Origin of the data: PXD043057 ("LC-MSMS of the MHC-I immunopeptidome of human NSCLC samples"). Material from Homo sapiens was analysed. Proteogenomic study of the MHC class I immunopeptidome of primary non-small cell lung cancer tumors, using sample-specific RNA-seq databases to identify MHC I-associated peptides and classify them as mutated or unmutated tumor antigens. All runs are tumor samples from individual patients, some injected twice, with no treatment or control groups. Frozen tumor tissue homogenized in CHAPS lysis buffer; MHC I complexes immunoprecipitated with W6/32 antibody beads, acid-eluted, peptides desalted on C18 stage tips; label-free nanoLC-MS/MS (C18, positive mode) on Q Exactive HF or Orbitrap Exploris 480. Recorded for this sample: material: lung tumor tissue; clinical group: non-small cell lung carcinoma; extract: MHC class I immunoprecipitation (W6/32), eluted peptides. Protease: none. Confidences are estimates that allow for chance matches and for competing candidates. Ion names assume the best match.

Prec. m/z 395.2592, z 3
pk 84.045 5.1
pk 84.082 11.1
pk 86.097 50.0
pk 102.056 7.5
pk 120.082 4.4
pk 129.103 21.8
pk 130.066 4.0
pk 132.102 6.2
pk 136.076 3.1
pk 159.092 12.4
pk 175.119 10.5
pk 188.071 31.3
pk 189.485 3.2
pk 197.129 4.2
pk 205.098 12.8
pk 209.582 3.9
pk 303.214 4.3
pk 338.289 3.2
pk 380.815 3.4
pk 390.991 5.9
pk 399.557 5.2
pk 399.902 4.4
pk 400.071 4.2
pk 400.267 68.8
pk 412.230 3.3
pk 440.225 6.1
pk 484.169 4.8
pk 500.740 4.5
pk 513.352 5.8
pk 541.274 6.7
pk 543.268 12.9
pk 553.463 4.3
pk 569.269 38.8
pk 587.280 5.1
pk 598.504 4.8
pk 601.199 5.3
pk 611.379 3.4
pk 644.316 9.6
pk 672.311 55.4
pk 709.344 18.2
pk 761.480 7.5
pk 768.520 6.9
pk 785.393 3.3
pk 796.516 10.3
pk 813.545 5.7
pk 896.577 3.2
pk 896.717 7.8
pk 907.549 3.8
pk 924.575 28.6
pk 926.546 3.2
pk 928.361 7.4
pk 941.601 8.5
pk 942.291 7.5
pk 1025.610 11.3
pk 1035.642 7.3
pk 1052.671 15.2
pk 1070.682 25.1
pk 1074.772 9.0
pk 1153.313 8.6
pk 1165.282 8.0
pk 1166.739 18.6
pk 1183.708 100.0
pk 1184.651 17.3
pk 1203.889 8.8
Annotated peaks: [(132.10, "y1"), (796.52, "b6"), (924.58, "b7"), (1052.67, "b8"), (907.55, "b7-NH3"), (1035.64, "b8-NH3"), (768.52, "a6"), (896.58, "a7"), (84.05, "imm E-H2O"), (84.08, "imm K-NH3"), (86.10, "imm L/I"), (102.06, "imm E")]
Assignment: RRKELLQKL 80%
Measured neutral mass: 1182.756 Da